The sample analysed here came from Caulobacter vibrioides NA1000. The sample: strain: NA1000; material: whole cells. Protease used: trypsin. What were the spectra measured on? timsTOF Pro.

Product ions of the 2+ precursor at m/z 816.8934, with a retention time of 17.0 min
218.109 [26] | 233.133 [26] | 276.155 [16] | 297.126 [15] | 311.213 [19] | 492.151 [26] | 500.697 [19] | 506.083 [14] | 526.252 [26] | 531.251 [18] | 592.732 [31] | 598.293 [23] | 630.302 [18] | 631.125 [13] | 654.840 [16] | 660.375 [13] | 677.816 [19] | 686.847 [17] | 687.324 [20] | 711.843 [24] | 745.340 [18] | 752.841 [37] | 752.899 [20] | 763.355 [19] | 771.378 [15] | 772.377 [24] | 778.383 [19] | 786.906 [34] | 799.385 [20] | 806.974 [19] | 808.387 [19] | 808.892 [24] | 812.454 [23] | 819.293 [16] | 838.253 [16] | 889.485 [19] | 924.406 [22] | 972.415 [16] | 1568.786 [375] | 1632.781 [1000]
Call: M(ox)LLM(ox)HSNNREDIK (prob. 90%)
Calculated mass: 1631.7760 Da
Error: -2.3 ppm
Cleavages seen: 4 of 12
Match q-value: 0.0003
Protein's organism: Caulobacter vibrioides
Ions assigned: 233.133 a_2, 598.293 y_10-CH4SO^2, 630.302 y_10^2, 654.840 y_11-CH4SO^2, 660.375 y_5, 686.847 y_11^2, 745.340 b_6, 808.387 prec-NH3^2, 808.892 prec-NH3^2+i, 1632.781 prec